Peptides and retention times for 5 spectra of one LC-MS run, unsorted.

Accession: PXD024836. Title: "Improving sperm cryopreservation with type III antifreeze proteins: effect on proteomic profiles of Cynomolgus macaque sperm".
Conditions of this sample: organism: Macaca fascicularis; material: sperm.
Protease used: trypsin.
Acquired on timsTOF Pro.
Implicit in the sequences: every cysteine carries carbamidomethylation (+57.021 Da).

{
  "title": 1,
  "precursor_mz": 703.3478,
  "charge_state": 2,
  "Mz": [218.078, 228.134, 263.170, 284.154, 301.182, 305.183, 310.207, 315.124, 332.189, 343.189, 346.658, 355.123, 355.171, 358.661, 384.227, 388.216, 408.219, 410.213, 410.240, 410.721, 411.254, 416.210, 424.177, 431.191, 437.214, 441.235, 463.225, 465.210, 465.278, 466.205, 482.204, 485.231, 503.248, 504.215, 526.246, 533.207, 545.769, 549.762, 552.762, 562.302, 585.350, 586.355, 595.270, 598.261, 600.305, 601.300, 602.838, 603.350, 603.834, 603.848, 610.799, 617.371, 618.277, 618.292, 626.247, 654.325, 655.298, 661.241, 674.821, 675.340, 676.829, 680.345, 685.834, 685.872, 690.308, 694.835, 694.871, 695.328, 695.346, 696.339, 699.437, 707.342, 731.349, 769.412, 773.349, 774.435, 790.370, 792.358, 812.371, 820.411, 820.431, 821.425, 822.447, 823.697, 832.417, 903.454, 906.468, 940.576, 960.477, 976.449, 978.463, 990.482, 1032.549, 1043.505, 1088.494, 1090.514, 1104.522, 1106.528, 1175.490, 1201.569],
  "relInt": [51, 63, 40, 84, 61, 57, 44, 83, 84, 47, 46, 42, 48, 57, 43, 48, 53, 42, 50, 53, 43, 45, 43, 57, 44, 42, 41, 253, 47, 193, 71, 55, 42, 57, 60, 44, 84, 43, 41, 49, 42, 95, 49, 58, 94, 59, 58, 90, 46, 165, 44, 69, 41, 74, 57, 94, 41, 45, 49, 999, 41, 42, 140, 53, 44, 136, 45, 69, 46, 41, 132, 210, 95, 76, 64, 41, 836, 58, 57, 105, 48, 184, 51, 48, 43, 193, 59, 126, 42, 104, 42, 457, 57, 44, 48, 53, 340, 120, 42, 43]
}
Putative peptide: TSLNSLDPICSAK
Conf.: 99%
Ion assignments:
305.18,y3
465.21,y4
675.34,y6
790.37,y7
903.45,y8
990.48,y9
1104.52,y10
552.76,y10(2+)
416.21,b4
503.25,b5
731.35,b7
773.35,y7-NH3
600.31,y11-H2O(2+)
284.15,b3-H2O
485.23,b5-H2O
388.22,a4
694.84,parent-NH3(2+)
228.13,int. LN
RT (min): 34.4

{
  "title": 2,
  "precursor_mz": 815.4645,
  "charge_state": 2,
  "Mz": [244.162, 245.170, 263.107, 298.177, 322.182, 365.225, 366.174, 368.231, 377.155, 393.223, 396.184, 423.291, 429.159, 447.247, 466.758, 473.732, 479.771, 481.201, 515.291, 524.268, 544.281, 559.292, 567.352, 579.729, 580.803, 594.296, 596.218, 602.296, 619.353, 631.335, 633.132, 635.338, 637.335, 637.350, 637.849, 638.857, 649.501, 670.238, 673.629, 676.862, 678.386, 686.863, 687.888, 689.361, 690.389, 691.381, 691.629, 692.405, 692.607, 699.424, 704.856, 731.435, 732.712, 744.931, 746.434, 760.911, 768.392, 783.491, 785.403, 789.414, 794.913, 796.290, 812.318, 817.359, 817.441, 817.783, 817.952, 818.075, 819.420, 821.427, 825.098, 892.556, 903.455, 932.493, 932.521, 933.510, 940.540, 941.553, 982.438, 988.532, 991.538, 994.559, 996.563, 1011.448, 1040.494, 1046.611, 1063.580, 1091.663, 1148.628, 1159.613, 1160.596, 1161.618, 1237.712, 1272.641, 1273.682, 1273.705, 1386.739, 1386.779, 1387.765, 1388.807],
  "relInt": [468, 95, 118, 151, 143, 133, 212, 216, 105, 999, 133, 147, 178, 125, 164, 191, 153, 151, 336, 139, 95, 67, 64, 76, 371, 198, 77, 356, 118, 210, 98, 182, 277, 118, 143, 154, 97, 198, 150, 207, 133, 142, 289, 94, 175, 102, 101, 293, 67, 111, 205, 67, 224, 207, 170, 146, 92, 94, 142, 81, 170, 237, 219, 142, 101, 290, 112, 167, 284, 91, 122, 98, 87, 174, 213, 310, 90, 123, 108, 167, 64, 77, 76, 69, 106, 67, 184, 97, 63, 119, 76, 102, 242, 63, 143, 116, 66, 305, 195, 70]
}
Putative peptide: AAIHPSLEIPMLIPK
Conf.: 99%
Ion assignments:
244.16,y2
940.54,y8
1237.71,y11
619.35,y11(2+)
687.89,y12(2+)
393.22,b4
690.39,b7
819.42,b8
932.52,b9
466.76,b9(2+)
515.29,b10(2+)
1160.60,b11
580.80,b11(2+)
1273.71,b12
637.35,b12(2+)
1386.78,b13
559.29,b6-H2O
365.23,a4
322.18,int. AIH
637.85,b12(2+) 13C
RT (min): 64.6

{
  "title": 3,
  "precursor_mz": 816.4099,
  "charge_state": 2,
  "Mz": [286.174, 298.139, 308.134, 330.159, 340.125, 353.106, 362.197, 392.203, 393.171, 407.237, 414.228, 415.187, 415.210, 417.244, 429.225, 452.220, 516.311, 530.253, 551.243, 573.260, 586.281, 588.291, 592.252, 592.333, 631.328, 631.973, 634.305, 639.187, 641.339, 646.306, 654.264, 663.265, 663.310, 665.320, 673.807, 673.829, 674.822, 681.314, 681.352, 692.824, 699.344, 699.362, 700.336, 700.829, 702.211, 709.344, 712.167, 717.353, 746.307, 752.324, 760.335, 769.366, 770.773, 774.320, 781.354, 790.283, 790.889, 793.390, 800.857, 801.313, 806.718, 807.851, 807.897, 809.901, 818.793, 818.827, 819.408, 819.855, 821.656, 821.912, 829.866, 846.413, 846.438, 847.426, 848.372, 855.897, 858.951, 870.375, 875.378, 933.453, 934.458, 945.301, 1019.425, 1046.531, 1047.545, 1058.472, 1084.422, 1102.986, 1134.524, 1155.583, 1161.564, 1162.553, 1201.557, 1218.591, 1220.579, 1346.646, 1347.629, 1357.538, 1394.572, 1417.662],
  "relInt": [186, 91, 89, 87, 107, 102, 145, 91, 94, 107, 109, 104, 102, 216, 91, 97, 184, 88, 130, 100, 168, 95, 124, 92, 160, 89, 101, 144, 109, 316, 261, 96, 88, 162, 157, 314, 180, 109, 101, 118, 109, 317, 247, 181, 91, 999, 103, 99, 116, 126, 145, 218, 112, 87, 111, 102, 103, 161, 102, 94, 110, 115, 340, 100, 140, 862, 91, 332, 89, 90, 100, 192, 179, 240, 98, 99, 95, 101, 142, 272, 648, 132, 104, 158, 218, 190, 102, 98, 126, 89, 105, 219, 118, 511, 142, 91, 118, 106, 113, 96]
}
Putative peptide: TIAQGN[Deamidated]LSNTDVQAAK
Conf.: 99%
Ion assignments:
417.24,y4
516.31,y5
631.33,y6
846.44,y8
933.45,y9
1046.53,y10
1161.56,y11
1218.59,y12
1346.65,y13
673.83,y13(2+)
1417.66,y14
709.34,y14(2+)
286.17,b3
414.23,b4
586.28,b6
699.36,b7
415.21,y8-NH3(2+)
1201.56,y12-NH3
665.32,y13-NH3(2+)
700.34,y14-H2O(2+)
700.83,y14-NH3(2+)
681.35,b7-H2O
769.37,b8-NH3
807.90,parent-NH3(2+)
RT (min): 18.4

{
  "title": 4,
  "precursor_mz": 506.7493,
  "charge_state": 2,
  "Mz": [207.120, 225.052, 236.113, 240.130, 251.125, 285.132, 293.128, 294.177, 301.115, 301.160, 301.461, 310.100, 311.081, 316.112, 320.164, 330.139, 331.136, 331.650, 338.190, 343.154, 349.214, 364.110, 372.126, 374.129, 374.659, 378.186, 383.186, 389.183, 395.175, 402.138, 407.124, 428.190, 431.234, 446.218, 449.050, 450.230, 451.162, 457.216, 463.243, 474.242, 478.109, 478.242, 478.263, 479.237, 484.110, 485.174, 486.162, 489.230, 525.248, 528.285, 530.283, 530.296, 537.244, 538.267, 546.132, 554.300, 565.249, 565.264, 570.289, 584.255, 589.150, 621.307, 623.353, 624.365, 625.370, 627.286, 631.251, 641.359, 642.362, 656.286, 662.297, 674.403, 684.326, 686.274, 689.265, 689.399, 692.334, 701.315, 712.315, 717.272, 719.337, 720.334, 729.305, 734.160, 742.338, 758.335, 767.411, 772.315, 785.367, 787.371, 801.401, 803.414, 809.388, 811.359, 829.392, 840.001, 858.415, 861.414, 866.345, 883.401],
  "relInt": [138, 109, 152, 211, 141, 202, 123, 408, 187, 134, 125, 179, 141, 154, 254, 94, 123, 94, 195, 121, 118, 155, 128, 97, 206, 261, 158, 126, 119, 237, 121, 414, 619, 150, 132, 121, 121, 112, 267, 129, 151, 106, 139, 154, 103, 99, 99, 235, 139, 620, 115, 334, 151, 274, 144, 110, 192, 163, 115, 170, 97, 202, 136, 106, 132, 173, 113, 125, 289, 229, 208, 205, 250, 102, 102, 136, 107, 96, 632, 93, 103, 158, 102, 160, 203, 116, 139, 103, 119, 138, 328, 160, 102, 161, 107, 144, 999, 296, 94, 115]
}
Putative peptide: GPGCLPHFK
Conf.: 99%
Ion assignments:
294.18,y2
431.23,y3
528.29,y4
641.36,y5
801.40,y6
858.42,y7
478.24,y8(2+)
372.13,b4
701.32,b7-H2O
RT (min): 20.2

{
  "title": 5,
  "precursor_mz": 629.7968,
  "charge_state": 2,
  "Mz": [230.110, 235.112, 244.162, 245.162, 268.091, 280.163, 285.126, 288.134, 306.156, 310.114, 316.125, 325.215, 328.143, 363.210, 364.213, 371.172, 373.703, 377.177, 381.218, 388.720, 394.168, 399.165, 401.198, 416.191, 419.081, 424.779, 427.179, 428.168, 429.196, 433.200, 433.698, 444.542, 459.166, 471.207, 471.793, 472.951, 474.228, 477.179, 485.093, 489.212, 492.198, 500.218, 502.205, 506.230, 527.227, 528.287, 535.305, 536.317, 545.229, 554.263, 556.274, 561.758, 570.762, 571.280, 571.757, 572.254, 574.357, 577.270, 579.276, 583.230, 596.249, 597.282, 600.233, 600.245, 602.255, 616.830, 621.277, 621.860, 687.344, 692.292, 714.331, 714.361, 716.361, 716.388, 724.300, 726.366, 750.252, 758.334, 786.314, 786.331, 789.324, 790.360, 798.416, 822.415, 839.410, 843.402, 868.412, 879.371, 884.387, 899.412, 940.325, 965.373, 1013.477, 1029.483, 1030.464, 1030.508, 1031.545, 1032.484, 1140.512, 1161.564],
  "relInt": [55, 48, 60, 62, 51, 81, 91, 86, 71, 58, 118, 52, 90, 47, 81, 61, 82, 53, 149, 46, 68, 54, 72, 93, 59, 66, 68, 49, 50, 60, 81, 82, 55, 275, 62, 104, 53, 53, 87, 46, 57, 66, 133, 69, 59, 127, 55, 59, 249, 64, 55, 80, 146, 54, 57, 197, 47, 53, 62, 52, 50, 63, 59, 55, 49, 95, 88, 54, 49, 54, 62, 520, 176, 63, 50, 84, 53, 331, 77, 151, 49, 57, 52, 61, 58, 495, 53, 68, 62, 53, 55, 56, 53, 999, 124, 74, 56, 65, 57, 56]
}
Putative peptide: TQWEWFHPK
Conf.: 99%
Ion assignments:
244.16,y2
381.22,y3
528.29,y4
714.36,y5
843.40,y6
1029.48,y7
579.28,y8(2+)
230.11,b2
416.19,b3
545.23,b4
363.21,y3-H2O
506.23,y7-H2O(2+)
1140.51,y8-NH3
570.76,y8-NH3(2+)
399.17,b3-NH3
621.28,parent-NH3(2+)
471.21,int. WFH
502.21,int. WEW
600.25,int. EWFH
RT (min): 32.4